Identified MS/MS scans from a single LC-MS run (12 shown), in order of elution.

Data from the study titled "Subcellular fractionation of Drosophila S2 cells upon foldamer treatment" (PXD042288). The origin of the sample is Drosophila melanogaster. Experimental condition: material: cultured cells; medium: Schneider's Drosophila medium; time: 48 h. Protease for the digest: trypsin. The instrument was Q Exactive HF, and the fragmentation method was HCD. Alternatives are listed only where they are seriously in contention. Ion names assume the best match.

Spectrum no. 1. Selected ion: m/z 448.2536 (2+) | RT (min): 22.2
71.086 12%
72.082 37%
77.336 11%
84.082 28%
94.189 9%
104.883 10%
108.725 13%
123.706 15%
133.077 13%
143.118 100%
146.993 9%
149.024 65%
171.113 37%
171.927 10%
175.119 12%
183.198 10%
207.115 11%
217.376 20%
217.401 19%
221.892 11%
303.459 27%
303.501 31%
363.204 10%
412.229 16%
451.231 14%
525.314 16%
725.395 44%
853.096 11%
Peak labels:
m/z 412.229: y3+ +HQK
m/z 525.314: y4+ +L
m/z 725.395: y6+ +AE
m/z 363.204: y6++
m/z 171.113: b2+ +AV
m/z 143.118: a2+
m/z 451.231: internal AELH
m/z 72.082: Imm-V
m/z 84.082: Imm-K-NH3
Candidates, best first:
- AVAELHQK (confidence 85%)

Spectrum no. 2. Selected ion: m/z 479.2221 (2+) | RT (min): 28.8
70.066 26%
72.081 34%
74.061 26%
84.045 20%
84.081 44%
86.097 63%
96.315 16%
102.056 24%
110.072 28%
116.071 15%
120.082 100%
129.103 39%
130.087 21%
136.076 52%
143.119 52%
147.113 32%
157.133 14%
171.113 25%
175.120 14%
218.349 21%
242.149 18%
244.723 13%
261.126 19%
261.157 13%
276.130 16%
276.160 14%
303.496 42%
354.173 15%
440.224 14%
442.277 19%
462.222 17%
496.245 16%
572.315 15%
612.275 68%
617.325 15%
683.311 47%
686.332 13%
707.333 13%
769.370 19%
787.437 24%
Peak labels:
m/z 147.113: y1+ +K
m/z 261.157: y3+ +GG
m/z 769.370: y7+
m/z 129.103: y1-H2O+
m/z 130.087: y1-NH3+
m/z 72.081: Imm-V
m/z 74.061: Imm-T
m/z 84.081: Imm-K-NH3
m/z 120.082: Imm-F
Candidates, best first:
- STDVM[Oxidation]FGGK (confidence 90%)

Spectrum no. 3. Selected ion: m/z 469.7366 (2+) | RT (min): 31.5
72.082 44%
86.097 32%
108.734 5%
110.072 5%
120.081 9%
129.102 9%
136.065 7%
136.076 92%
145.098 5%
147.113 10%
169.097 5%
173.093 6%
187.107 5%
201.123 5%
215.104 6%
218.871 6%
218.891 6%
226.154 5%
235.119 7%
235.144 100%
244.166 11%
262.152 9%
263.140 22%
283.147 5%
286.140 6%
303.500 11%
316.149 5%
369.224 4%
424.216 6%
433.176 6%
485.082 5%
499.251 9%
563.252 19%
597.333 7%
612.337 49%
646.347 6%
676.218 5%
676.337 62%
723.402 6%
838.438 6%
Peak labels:
m/z 147.113: y1+ +K
m/z 244.166: y2+ +P
m/z 563.252: y5+ +GDM[Oxidation]
m/z 676.337: y6+ +L
m/z 263.140: b2+ +YV
m/z 129.102: y1-H2O+
m/z 226.154: y2-H2O+
m/z 499.251: y5-CH4SO+
m/z 612.337: y6-CH4SO+
m/z 235.144: a2+
m/z 286.140: internal LGD
m/z 433.176: internal LGDM[Oxidation]
m/z 72.082: Imm-V
m/z 86.097: Imm-L/I
m/z 136.076: Imm-Y
Candidates, best first:
- YVLGDM[Oxidation]PK (confidence 98%)

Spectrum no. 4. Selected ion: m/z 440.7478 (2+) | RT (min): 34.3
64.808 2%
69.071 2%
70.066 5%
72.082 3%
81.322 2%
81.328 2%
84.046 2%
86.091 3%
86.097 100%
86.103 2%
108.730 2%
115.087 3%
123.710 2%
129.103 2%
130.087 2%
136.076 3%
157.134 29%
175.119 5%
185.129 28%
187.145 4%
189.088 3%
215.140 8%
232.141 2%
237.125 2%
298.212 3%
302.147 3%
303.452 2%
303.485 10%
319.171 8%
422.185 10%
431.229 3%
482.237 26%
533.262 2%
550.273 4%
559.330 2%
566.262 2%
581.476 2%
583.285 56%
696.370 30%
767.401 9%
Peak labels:
m/z 175.119: y1+ +R
m/z 232.141: y2+ +G
m/z 319.171: y3+ +S
m/z 482.237: y4+ +Y
m/z 583.285: y5+ +T
m/z 696.370: y6+ +I
m/z 767.401: y7+ +A
m/z 185.129: b2+ +LA
m/z 298.212: b3+ +I
m/z 302.147: y3-NH3+
m/z 566.262: y5-NH3+
m/z 157.134: a2+
m/z 187.145: internal IT-CO
m/z 215.140: internal IT
m/z 86.097: Imm-L/I
m/z 136.076: Imm-Y
Candidates, best first:
- LAITYSGR (confidence 99%)

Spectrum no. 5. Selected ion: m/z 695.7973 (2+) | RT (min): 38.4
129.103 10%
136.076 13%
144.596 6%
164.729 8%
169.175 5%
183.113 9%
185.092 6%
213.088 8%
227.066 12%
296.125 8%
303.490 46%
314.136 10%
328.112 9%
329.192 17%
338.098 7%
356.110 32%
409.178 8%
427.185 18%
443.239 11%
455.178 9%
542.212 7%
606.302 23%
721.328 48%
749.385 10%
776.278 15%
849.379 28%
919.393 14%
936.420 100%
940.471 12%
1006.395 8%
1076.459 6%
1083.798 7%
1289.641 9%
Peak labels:
m/z 329.192: y3+ +GPR
m/z 443.239: y4+ +N
m/z 606.302: y5+ +Y
m/z 721.328: y6+ +D
m/z 849.379: y7+ +Q
m/z 936.420: y8+ +S
m/z 227.066: b2+ +[Gln->pyro-Glu]-QD
m/z 356.110: b3+ +E
m/z 455.178: b4+ +V
m/z 542.212: b5+ +S
m/z 919.393: y8-NH3+
m/z 338.098: b3-H2O+
m/z 328.112: a3+
m/z 427.185: a4+
m/z 136.076: Imm-Y
Candidates, best first:
- [Gln->pyro-Glu]-QDEVSQDYNGPR (confidence 99%)

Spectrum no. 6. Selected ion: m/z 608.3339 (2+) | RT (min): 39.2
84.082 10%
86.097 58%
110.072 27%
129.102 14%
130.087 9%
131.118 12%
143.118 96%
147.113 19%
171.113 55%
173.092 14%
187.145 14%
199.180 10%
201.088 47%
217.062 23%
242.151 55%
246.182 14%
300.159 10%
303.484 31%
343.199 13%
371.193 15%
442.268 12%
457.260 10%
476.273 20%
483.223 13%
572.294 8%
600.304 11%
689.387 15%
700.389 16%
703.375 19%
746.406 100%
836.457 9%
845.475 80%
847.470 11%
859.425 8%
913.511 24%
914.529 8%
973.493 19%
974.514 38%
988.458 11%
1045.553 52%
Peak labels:
m/z 147.113: y1+ +K
m/z 246.182: y2+ +V
m/z 476.273: y4+ +TE
m/z 689.387: y6+ +NV
m/z 746.406: y7+ +G
m/z 845.475: y8+ +V
m/z 974.514: y9+ +E
m/z 1045.553: y10+ +A
m/z 171.113: b2+ +GI
m/z 242.151: b3+ +A
m/z 371.193: b4+ +E
m/z 129.102: y1-H2O+
m/z 130.087: y1-NH3+
m/z 143.118: a2+
m/z 343.199: a4+
m/z 173.092: internal AE-CO
m/z 201.088: internal AE
m/z 300.159: internal AEV
m/z 84.082: Imm-K-NH3
m/z 86.097: Imm-L/I
Candidates, best first:
- GIAEVGNVTEVK (confidence 99%)

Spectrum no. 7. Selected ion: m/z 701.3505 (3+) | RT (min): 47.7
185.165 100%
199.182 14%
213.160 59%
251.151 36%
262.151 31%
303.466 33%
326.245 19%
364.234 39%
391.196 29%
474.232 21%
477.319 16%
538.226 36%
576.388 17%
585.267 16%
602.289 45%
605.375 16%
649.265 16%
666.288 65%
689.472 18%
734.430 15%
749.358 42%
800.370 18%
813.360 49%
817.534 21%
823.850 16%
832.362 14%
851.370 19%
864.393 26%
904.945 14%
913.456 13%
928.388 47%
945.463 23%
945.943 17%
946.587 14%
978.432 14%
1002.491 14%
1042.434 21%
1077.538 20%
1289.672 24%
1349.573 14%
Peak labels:
m/z 262.151: y2+ +SR
m/z 391.196: y3+ +E
m/z 538.226: y4+ +M[Oxidation]
m/z 666.288: y5+ +Q
m/z 813.360: y6+ +F
m/z 928.388: y7+ +D
m/z 1042.434: y8+ +N
m/z 832.362: y13++
m/z 945.463: y15++ +LI
m/z 213.160: b2+ +VL
m/z 326.245: b3+ +L
m/z 576.388: b5+ +IH
m/z 689.472: b6+ +L
m/z 817.534: b7+ +Q
m/z 946.587: b8+ +E
m/z 1289.672: b11+ +NND
m/z 474.232: y4-CH4SO+
m/z 602.289: y5-CH4SO+
m/z 649.265: y5-NH3+
m/z 749.358: y6-CH4SO+
m/z 978.432: y8-CH4SO+
m/z 1349.573: y11-CH4SO+
m/z 823.850: y13-NH3++
m/z 185.165: a2+
m/z 251.151: internal IH
m/z 364.234: internal LIH
m/z 477.319: internal LLIH
Candidates, best first:
- VLLIHLQENNDFQM[Oxidation]ESR (confidence 99%)

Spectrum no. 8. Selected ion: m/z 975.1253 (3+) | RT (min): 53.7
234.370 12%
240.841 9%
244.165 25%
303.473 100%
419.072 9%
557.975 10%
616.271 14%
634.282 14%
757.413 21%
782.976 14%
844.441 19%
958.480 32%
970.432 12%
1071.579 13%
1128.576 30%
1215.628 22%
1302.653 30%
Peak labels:
m/z 244.165: y2+ +PK
m/z 757.413: y7+
m/z 844.441: y8+ +S
m/z 958.480: y9+ +N
m/z 1071.579: y10+ +L
m/z 1128.576: y11+ +G
m/z 1215.628: y12+ +S
m/z 1302.653: y13+ +S
m/z 634.282: b7-H2O+
Candidates, best first:
- SGSVSSFPDALDENNTSSGLNSPTDSLPK (confidence 90%)

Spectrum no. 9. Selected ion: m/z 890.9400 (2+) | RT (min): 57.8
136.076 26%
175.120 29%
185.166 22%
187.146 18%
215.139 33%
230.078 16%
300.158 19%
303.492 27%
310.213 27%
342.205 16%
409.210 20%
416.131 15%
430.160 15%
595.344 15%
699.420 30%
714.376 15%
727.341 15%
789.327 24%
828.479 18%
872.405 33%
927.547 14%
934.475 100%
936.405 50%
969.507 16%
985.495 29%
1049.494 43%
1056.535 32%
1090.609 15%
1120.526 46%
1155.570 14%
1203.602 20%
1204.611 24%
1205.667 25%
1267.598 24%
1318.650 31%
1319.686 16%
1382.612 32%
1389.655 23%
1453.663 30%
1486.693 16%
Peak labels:
m/z 175.120: y1+ +R
m/z 789.327: y6+
m/z 936.405: y7+ +F
m/z 1049.494: y8+ +L
m/z 1120.526: y9+ +A
m/z 1267.598: y10+ +F
m/z 1382.612: y11+ +D
m/z 1453.663: y12+ +A
m/z 727.341: y12++
m/z 215.139: b2+ +LT
m/z 872.405: y7-CH4SO+
m/z 985.495: y8-CH4SO+
m/z 1056.535: y9-CH4SO+
m/z 1203.602: y10-CH4SO+
m/z 1389.655: y12-CH4SO+
m/z 310.213: b3-H2O+
m/z 714.376: b7-H2O+
m/z 187.146: a2+
m/z 300.158: internal IAD
m/z 1204.611: y10-CH4SO+ isotope
Candidates, best first:
- LTIADFALFNEM[Oxidation]HSR (confidence 99%)

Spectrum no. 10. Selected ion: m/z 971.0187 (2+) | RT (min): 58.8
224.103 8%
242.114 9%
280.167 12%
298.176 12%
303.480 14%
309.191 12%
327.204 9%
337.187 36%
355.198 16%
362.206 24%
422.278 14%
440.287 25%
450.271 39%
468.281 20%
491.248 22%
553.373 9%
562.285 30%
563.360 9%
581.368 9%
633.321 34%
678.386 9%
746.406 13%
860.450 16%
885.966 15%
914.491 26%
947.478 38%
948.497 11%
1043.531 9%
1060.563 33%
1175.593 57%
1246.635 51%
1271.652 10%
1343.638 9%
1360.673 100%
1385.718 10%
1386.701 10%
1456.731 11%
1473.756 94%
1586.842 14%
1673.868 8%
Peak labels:
m/z 362.206: y3+ +SQK
m/z 491.248: y4+ +E
m/z 562.285: y5+ +A
m/z 633.321: y6+ +A
m/z 746.406: y7+ +L
m/z 860.450: y8+ +N
m/z 947.478: y9+ +S
m/z 1060.563: y10+ +L
m/z 1175.593: y11+ +D
m/z 1246.635: y12+ +A
m/z 1360.673: y13+ +N
m/z 1473.756: y14+ +L
m/z 1586.842: y15+ +I
m/z 1673.868: y16+ +S
m/z 885.966: y17++ +P
m/z 355.198: b4+
m/z 468.281: b5+ +I
m/z 581.368: b6+ +L
m/z 1043.531: y10-NH3+
m/z 1343.638: y13-NH3+
m/z 1456.731: y14-NH3+
m/z 337.187: b4-H2O+
m/z 450.271: b5-H2O+
m/z 563.360: b6-H2O+
m/z 678.386: b7-NH3+
m/z 327.204: a4+
m/z 440.287: a5+
m/z 553.373: a6+
m/z 224.103: internal GPS-H2O
m/z 242.114: internal GPS
m/z 280.167: internal PSI-H2O
m/z 298.176: internal PSI
Candidates, best first:
- IGPSILNADLSNLAAESQK (confidence 99%)

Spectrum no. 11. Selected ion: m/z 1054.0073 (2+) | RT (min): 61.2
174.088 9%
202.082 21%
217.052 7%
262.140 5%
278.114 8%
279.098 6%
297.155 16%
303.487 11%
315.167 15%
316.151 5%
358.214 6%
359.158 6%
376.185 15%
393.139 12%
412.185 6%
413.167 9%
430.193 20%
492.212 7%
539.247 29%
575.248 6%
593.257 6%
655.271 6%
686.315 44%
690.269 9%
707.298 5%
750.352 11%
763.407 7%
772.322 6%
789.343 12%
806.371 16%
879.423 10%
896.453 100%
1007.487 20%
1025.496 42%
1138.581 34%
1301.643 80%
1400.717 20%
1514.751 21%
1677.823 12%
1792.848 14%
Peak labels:
m/z 262.140: y2+ +DK
m/z 376.185: y3+ +N
m/z 539.247: y4+ +Y
m/z 686.315: y5+ +F
m/z 896.453: y7+ +PI
m/z 1025.496: y8+ +E
m/z 1138.581: y9+ +I
m/z 1301.643: y10+ +Y
m/z 1400.717: y11+ +V
m/z 1514.751: y12+ +N
m/z 1677.823: y13+ +Y
m/z 1792.848: y14+ +D
m/z 202.082: b2+ +NS
m/z 315.167: b3+ +I
m/z 430.193: b4+ +D
m/z 593.257: b5+ +Y
m/z 707.298: b6+ +N
m/z 806.371: b7+ +V
m/z 359.158: y3-NH3+
m/z 879.423: y7-NH3+
m/z 1007.487: y8-H2O+
m/z 297.155: b3-H2O+
m/z 412.185: b4-H2O+
m/z 413.167: b4-NH3+
m/z 575.248: b5-H2O+
m/z 690.269: b6-NH3+
m/z 789.343: b7-NH3+
m/z 174.088: a2+
m/z 278.114: internal YN
m/z 279.098: internal DY
m/z 316.151: internal SID
m/z 358.214: internal PIF
m/z 393.139: internal DYN
m/z 492.212: internal DYNV
m/z 750.352: internal PIFYND
Candidates, best first:
- NSIDYNVYIEPIFYNDK (confidence 99%)

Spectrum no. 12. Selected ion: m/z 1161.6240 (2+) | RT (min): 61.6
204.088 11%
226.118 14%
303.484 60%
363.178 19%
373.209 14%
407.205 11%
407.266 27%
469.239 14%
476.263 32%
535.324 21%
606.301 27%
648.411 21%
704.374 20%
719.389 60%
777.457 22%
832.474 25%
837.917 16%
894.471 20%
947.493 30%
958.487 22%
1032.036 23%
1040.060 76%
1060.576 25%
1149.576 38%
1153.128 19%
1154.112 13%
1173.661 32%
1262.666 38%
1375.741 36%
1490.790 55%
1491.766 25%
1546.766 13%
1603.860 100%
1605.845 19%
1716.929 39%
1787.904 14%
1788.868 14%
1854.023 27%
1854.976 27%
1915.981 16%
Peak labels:
m/z 407.266: y3+ +FLK
m/z 535.324: y4+ +Q
m/z 648.411: y5+ +L
m/z 777.457: y6+ +E
m/z 1149.576: y9+ +NEE
m/z 1262.666: y10+ +I
m/z 1375.741: y11+ +I
m/z 1490.790: y12+ +D
m/z 1603.860: y13+ +I
m/z 1716.929: y14+ +I
m/z 1854.023: y15+ +H
m/z 1040.060: y17++ +PQ
m/z 469.239: b4+
m/z 606.301: b5+ +H
m/z 719.389: b6+ +I
m/z 832.474: b7+ +I
m/z 947.493: b8+ +D
m/z 1060.576: b9+ +I
m/z 1173.661: b10+ +I
m/z 837.917: b14++
m/z 1787.904: b15+ +L
m/z 894.471: b15++
m/z 1915.981: b16+ +Q
m/z 958.487: b16++
m/z 1032.036: b17++ +F
m/z 226.118: b2-H2O+
m/z 1153.128: prec-NH3++
m/z 363.178: internal PQH
m/z 476.263: internal PQHI
m/z 704.374: internal PQHIID
Candidates, best first:
- KDPQHIIDIINEEELQFLK (confidence 99%)